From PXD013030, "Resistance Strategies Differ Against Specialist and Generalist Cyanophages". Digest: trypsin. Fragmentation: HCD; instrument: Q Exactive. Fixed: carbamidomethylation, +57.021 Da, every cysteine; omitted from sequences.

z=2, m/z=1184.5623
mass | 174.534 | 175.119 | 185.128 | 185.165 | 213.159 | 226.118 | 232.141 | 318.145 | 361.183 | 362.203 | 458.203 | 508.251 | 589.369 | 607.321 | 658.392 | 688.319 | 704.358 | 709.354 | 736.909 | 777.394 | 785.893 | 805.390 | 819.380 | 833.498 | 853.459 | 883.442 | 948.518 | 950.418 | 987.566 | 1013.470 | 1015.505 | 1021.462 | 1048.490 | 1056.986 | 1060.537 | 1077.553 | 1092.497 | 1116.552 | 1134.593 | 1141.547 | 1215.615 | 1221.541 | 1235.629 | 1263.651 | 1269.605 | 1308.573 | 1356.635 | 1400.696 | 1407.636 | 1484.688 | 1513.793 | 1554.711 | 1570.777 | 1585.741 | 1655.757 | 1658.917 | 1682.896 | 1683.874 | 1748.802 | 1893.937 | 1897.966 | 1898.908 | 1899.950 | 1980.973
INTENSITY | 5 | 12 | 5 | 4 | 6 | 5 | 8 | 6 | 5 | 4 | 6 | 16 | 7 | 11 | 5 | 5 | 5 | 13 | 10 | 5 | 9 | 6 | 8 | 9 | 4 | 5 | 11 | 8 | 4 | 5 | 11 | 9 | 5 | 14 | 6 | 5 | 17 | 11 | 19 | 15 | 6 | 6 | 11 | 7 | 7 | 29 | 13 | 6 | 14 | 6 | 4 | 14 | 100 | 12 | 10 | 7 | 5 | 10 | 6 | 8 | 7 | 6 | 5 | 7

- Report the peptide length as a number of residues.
  22 residues long.

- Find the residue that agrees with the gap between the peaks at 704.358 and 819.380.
  Here the gap is 115.022, a match for aspartate (D) with its residue mass of 115.027.

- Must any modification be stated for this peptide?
  Modifications to report: none.

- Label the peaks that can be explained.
  y3 +QSK = 362.203; y6 +NDI = 704.358; y7 +D = 819.380; y8 +M = 950.418; y9 +A = 1021.462; y10 +A = 1092.497; y11 +E = 1221.541; y12 +S = 1308.573; y13 +V = 1407.636; y14 +F = 1554.711; y15 +T = 1655.757; y19²⁺ = 1056.986; b2 +AL = 185.128; b14-H2O = 1400.696; PSCL internal = 458.203

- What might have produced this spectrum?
  ALAPSCLTFVSEAAMDNDIQSK
Match confidence: confident, 99%

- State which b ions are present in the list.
  b2.

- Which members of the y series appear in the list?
  y3, y6, y7, y8, y9, y10, y11, y12, y13, y14, y15 and y19.

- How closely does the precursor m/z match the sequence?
  A theoretical m/z of 1184.5616 puts the error at +0.6 ppm.

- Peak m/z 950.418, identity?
  Ion: y8. m/z: 950.418. Corresponds to the last 8 residues (MDNDIQSK), charge 1+.